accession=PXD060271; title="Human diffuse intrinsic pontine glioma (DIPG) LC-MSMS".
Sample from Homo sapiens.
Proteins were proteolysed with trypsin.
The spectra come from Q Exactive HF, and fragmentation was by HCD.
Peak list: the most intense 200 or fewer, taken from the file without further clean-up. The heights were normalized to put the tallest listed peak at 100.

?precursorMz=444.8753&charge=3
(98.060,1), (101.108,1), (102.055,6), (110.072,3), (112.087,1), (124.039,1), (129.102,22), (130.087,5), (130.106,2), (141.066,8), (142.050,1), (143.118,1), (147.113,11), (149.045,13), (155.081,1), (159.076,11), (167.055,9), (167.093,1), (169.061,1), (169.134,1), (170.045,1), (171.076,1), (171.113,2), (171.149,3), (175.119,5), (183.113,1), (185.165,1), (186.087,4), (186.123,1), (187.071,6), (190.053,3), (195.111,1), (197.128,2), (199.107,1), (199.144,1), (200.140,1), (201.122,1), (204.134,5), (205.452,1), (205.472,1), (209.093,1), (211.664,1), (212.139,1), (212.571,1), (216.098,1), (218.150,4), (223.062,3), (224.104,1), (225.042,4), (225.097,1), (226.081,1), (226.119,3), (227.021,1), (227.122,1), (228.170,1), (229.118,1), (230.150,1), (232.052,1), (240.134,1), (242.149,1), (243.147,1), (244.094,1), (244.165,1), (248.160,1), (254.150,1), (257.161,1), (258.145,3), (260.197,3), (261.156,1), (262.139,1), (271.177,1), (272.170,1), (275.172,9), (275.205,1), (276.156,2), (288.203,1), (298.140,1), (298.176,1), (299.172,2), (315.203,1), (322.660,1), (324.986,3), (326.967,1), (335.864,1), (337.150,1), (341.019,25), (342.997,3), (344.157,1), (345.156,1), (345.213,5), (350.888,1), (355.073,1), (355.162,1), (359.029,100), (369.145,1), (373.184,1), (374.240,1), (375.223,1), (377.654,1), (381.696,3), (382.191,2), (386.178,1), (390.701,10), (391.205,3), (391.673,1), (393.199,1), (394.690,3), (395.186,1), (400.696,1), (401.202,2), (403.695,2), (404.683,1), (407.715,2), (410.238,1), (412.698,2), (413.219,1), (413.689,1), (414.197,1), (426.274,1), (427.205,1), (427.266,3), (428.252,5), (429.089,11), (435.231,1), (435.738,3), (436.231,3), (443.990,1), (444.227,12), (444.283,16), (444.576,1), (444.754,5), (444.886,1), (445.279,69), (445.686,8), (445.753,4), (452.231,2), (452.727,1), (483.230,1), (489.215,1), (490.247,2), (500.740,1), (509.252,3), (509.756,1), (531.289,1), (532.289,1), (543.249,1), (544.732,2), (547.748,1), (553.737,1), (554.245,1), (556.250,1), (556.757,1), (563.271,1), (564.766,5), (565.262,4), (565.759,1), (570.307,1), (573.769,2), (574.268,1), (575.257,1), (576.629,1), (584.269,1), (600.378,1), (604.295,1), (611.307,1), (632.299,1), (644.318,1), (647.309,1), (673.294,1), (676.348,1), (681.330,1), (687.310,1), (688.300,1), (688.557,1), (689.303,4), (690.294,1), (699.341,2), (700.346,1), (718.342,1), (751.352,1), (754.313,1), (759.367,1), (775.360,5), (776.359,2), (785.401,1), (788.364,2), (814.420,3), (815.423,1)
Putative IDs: {"GEENKGNNDVEK": "probable"}
PTMs: none
Chemical formula: C52H85N17O24
Bond coverage: 10 of 11
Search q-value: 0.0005
Source protein: Inositol 1,4,5-trisphosphate-gated calcium channel ITPR1 (ITPR1, Q14643)
Protein positions: 913-924
Taxon: Homo sapiens
Peak labels: y_1-H2O 129.102 | a_2 159.076 | y_1 147.113 | b_2 187.071 | imm. E 102.055 | y_7 775.360 | y_1-NH3 130.087 | y_10-H2O++ 564.766 | y_2-H2O 258.145 | y_9++ 509.252 | y_7 M+1 776.359 | y_2 276.156 | y_8++ 452.231 | y_1-H2O M+1 130.106 | y_4 490.247 | y_10++ 573.769 | imm. K 101.108 | y_5 604.295 | y_3 375.223 | y_9-NH3++ 500.740 | b_2-H2O 169.061 | y_10++ M+1 574.268 | y_6 718.342 | y_9++ M+1 509.756